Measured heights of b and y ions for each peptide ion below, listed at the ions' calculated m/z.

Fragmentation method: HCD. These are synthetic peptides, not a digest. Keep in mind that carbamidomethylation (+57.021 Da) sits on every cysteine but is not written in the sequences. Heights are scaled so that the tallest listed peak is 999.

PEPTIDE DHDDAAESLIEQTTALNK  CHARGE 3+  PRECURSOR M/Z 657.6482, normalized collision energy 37
147.113 656 y1
253.093 468 b2
261.156 999 y2
368.120 222 b3
374.240 435 y3
421.152 73 b8^2
445.277 407 y4
483.147 345 b4
546.325 391 y5
554.184 985 b5
625.221 846 b6
647.372 536 y6
754.264 701 b7
775.431 331 y7
841.296 764 b8
904.473 567 y8
954.380 366 b9
1017.557 279 y9

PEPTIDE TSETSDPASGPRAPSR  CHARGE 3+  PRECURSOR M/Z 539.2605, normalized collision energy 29
175.119 12 y1
189.087 152 b2
318.130 40 b3
342.201 2 y6^2
359.204 4 y3
370.712 10 y7^2
414.228 15 y8^2
419.177 24 b4
430.241 4 y4
449.746 16 y9^2
498.273 999 y10^2
506.209 1 b5
555.786 136 y11^2
599.302 408 y12^2
621.236 6 b6
649.826 701 y13^2
714.347 563 y14^2
757.863 125 y15^2

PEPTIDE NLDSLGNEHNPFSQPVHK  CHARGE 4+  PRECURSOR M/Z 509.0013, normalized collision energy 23
147.113 60 y1
228.134 421 b2
240.650 68 y4^2
284.172 63 y2
343.161 54 b3
348.195 29 y6^2
383.240 23 y3
430.193 26 b4
470.256 100 y8^2
478.569 11 y12^3
480.293 465 y4
490.725 8 b9^2
497.576 425 y13^3
527.277 39 y9^2
535.271 230 y14^3
547.747 103 b10^2
564.281 261 y15^3
595.807 55 y10^2
602.624 999 y16^3
608.352 56 y5
640.318 92 y17^3
660.328 47 y11^2
669.807 20 b12^2
695.383 325 y6
713.323 14 b13^2
717.350 80 y12^2
745.860 796 y13^2
802.402 219 y14^2
842.452 24 y7
845.918 41 y15^2
903.432 26 y16^2
939.505 52 y8
1094.486 9 b10

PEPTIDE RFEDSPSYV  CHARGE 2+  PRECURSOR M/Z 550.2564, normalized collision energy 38
118.086 295 y1
281.150 258 y2
304.177 34 b2
433.219 112 b3
548.246 999 b4
635.278 768 b5
732.331 35 b6
819.363 719 b7
982.427 118 b8